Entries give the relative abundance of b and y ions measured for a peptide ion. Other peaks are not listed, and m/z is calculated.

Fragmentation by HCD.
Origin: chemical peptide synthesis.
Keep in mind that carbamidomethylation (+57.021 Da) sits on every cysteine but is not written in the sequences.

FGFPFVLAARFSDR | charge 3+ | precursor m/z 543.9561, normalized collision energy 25
175.119	2	y1
205.097	8	b2
352.166	5	b3
468.257	2	y8²⁺
517.791	3	y9²⁺
591.325	8	y10²⁺
639.851	100	y11²⁺
713.385	10	y12²⁺
741.896	19	y13²⁺

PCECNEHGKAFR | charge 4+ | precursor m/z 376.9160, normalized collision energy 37
175.119	62	y1
258.091	54	b2
261.163	1	y4²⁺
289.674	6	y5²⁺
322.187	50	y2
358.204	36	y6²⁺
387.133	25	b3
393.224	73	y3
422.725	2	y7²⁺
479.746	5	y8²⁺
521.319	23	y4
547.164	4	b4
578.341	100	y5
715.400	15	y6
844.442	5	y7
958.485	2	y8

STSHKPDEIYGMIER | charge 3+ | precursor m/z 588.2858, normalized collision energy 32
175.119	10	y1
189.087	9	b2
274.647	1	y4²⁺
304.162	5	y2
377.180	7	b7²⁺
384.689	7	y6²⁺
413.178	5	b4
417.246	12	y3
441.701	14	b8²⁺
498.243	14	b9²⁺
541.273	10	b5
548.286	16	y4
579.775	3	b10²⁺
605.308	100	y5
608.286	2	b11²⁺
675.840	6	y11²⁺
744.369	2	y12²⁺
753.353	4	b7
768.371	87	y6
787.885	6	y13²⁺
881.455	8	y7
882.395	18	b8
995.479	11	b9
1010.498	4	y8
1125.525	1	y9
1222.577	13	y10
1350.672	1	y11

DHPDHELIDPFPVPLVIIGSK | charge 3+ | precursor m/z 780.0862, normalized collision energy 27
253.093	22	b2
291.166	3	y3
366.141	8	b6²⁺
404.250	4	y4
413.773	40	y8²⁺
422.683	17	b7²⁺
479.225	6	b8²⁺
511.834	25	y10²⁺
517.334	5	y5
536.738	82	b9²⁺
585.265	65	b10²⁺
585.368	5	y11²⁺
602.232	3	b5
616.403	5	y6
633.895	10	y12²⁺
658.799	28	b11²⁺
691.408	4	y13²⁺
707.325	14	b12²⁺
729.487	2	y7
731.274	7	b6
756.859	6	b13²⁺
826.540	89	y8
844.358	11	b7
925.608	7	y9
957.442	21	b8
1022.661	100	y10
1043.583	3	y19²⁺
1072.469	44	b9
1169.522	1	b10
1266.782	11	y12
1316.591	23	b11
1381.809	4	y13
1512.712	2	b13

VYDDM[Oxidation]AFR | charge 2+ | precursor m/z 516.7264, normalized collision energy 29
175.119	7	y1
263.139	14	b2
322.187	5	y2
378.166	3	b3
393.224	6	y3
467.192	10	y7²⁺
540.260	12	y4
655.287	22	y5
770.314	100	y6
933.377	43	y7

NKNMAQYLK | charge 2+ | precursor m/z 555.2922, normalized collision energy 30
147.113	24	y1
243.145	18	b2
260.197	13	y2
344.166	3	b6²⁺
357.188	10	b3
423.260	14	y3
425.697	1	b7²⁺
488.229	4	b4
498.271	25	y8²⁺
551.319	7	y4
559.266	3	b5
622.356	23	y5
687.324	7	b6
753.396	36	y6
850.388	15	b7
867.439	100	y7
963.472	5	b8
995.534	1	y8

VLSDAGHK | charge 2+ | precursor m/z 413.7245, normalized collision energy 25
147.113	11	y1
213.160	29	b2
307.648	5	y6²⁺
364.190	8	y7²⁺
412.230	8	y4
527.257	8	y5
614.289	100	y6
727.373	23	y7